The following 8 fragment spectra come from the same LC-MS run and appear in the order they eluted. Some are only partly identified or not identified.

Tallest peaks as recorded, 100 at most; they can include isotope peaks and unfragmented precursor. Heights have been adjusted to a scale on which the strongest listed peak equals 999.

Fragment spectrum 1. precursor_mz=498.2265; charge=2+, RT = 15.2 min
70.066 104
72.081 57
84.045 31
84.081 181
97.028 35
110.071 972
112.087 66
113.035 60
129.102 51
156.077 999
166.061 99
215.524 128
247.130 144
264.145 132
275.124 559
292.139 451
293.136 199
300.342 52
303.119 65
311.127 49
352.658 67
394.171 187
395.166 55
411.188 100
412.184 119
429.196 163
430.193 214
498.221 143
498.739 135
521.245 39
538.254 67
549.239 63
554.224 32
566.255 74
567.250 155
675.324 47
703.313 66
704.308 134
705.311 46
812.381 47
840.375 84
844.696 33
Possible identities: no reliable match

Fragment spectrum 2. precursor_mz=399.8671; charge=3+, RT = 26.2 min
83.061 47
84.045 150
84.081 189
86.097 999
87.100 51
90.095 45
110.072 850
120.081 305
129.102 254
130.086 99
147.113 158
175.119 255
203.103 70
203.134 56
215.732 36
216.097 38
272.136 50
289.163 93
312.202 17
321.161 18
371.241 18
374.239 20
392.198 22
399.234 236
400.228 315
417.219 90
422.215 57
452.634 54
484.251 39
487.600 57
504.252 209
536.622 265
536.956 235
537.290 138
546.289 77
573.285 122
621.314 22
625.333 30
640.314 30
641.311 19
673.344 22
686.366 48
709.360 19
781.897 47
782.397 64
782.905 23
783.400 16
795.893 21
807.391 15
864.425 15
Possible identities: none found

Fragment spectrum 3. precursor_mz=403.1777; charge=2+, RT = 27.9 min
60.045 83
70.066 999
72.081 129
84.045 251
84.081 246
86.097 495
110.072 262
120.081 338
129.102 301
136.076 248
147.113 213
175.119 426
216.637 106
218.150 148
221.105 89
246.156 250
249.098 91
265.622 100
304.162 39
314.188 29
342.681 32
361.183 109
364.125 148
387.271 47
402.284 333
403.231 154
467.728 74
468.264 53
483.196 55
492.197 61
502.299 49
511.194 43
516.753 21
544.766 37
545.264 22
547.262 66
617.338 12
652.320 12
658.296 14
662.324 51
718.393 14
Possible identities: none found

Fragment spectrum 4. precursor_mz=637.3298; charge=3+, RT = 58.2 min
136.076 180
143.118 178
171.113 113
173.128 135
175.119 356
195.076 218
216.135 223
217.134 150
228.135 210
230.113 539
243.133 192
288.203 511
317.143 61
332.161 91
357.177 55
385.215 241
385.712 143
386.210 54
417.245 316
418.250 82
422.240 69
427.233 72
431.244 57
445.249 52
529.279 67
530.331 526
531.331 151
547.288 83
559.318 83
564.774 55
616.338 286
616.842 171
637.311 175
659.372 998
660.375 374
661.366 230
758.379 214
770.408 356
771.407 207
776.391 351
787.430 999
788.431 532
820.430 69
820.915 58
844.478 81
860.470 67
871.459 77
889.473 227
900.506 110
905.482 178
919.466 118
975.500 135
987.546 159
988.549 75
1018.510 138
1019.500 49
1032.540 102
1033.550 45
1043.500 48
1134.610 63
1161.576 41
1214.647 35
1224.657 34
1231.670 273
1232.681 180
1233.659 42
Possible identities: no confident match

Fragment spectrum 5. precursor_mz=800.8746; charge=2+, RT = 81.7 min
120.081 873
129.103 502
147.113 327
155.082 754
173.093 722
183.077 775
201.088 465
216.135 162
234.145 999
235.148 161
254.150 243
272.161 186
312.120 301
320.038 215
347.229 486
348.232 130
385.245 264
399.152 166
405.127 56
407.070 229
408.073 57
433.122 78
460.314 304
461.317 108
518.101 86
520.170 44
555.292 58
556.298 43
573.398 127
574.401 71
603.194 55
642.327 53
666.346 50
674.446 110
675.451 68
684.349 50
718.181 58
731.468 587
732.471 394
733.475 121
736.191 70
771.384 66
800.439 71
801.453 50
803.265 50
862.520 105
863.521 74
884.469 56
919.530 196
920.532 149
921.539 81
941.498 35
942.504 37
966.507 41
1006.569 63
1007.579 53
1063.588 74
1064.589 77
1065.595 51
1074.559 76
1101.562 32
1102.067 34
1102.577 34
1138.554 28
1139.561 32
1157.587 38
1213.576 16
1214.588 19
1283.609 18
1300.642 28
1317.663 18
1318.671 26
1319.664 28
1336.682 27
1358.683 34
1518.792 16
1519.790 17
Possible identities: unidentified

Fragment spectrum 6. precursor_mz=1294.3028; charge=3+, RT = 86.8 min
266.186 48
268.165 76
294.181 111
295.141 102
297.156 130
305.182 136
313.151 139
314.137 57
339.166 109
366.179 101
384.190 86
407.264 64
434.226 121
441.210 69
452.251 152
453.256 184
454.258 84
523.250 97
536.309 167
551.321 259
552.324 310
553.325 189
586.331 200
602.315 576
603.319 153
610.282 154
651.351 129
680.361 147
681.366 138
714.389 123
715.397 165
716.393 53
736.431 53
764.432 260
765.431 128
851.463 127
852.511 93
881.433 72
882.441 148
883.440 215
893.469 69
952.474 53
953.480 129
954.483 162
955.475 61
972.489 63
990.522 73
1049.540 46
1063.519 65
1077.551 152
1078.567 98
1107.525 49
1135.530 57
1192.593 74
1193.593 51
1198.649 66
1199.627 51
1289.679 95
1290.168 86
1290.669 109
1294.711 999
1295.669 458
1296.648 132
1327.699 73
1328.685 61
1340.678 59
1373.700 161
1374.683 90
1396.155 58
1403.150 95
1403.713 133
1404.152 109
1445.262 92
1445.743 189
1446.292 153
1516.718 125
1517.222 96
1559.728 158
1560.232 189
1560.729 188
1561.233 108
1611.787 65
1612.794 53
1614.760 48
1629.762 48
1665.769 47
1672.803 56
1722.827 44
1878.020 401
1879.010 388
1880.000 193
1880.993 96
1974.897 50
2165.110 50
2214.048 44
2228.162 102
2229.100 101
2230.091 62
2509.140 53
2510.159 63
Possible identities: unassigned

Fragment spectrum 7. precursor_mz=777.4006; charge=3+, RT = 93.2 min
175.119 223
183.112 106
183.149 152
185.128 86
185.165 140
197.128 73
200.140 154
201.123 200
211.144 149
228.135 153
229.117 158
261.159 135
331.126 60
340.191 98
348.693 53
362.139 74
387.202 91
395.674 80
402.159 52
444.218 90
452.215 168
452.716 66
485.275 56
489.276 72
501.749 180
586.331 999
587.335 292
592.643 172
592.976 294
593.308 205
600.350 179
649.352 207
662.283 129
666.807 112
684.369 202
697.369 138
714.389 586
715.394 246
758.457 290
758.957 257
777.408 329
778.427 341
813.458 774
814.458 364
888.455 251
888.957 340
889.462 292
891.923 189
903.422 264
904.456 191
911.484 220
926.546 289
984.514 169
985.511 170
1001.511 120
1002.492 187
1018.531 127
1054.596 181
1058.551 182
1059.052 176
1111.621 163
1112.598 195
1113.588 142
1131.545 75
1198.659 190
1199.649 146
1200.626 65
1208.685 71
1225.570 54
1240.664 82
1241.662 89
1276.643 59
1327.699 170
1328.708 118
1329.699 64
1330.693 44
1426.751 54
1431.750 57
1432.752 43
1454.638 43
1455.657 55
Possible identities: not identified

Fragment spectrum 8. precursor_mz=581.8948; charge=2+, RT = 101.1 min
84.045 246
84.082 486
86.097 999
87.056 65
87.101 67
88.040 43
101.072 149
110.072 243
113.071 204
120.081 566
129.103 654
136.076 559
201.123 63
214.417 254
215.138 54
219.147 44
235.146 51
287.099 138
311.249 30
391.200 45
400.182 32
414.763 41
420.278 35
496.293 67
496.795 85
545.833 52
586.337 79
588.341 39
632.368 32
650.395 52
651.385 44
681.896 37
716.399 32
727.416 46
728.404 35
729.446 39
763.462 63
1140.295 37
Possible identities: no reliable match

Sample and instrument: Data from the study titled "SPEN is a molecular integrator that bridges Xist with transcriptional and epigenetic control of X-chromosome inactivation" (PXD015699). Source organism: Mus musculus. The digest was prepared with trypsin. MS/MS on Q Exactive HF-X, fragmentation by HCD.